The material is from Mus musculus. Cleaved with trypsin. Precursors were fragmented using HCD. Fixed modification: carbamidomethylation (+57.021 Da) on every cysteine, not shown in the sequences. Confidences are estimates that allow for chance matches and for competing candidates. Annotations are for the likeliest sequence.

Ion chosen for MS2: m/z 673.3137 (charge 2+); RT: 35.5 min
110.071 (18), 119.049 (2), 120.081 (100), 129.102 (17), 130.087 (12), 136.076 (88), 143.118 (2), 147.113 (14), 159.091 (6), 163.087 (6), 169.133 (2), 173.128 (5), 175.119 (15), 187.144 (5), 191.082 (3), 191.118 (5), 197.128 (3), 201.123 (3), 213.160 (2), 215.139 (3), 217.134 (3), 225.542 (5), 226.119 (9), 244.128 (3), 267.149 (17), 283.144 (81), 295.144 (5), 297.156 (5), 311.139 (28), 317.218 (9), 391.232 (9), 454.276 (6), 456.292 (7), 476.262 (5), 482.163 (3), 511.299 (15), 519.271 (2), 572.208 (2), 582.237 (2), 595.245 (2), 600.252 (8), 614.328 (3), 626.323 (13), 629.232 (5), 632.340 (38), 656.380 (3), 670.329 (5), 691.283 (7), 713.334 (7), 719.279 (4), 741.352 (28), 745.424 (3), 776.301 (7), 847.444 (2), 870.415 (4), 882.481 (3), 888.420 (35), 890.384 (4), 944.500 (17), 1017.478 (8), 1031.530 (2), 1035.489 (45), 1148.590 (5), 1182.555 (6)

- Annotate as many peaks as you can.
  imm. F = 120.081; imm. Y = 136.076; a2 = 283.144; y9 = 1035.489; y8 = 888.420; y7 = 741.352; b2 = 311.139; imm. H = 110.071; y1-18 = 129.102; internal FF-28 = 267.149; y5 = 511.299; y1 = 147.113; y6 = 626.323; y1-17 = 130.087; y3 = 317.218; y9-18 = 1017.478; y4 = 454.276; y10 = 1182.555; internal FF = 295.144; y8-18 = 870.415

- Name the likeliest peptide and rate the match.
  YFFFDDGHGLK
Posterior probability: 99%
Other contenders: none found

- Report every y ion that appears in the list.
  y1, y3, y4, y5, y6, y7, y8, y9 and y10.

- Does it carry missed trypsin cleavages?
  No, none.

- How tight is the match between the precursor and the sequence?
  m/z calculated: 673.3142. Resulting error: -0.8 ppm.

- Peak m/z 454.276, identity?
  The ion at m/z 454.276 is y4, corresponding to the last 4 residues (HGLK), charge 1+.